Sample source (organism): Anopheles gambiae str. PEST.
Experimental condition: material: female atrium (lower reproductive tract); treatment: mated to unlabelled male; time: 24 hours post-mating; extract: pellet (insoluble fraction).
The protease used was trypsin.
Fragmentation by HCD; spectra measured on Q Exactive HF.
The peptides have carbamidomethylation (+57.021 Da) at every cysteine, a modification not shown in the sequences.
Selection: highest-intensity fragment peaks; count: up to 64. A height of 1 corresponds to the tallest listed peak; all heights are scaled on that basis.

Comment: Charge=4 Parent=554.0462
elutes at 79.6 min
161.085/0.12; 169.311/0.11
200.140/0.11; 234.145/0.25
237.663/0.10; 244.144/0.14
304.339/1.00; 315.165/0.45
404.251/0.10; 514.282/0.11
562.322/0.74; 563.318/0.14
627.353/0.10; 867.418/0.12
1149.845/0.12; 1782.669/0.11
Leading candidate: KADPYGFAKDFLAGGISAAVSK
Reliability: 60%
Precursor neutral mass: 2212.156 Da
What each peak is: y2 (234.145), y4 (404.251), y6 (562.322), b2 (200.140), b3 (315.165)